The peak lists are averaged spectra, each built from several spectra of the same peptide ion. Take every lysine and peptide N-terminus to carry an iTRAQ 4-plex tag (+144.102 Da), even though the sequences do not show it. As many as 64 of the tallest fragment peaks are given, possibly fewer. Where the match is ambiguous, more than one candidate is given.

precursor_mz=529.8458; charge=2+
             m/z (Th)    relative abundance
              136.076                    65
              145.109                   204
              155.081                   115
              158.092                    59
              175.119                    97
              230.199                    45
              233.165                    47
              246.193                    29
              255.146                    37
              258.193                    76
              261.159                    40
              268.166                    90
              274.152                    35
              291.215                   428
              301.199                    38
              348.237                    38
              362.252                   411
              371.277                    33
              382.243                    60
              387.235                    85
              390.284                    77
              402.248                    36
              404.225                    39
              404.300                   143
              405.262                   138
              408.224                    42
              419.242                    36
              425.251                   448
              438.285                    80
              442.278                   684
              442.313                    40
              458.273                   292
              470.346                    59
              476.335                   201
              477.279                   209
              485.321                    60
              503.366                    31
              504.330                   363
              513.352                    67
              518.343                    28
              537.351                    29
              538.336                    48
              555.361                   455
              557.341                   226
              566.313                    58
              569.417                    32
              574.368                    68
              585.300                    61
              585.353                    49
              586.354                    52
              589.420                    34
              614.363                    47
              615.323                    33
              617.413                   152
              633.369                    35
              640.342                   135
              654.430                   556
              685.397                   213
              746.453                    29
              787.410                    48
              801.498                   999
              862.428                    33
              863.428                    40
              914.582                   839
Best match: LFVIPGIR
Estimated confidence: firm
Not ruled out: n/a
Modified residues: only the fixed ones | Formula: C49[13C]3H87N12[15N]O10
What each peak is:
175.119	y1
442.278	y4
555.361	y5
654.430	y6
801.498	y7
258.193	b1
405.262	b2
504.330	b3
617.413	b4
158.092	y1-NH3
425.251	y4-NH3
538.336	y5-NH3
230.199	a1
476.335	a3
589.420	a4
155.081	int(PG)
268.166	int(IPG)
145.109	intact tag

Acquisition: Sample organism: Plasmodium falciparum. Fragmentation = HCD.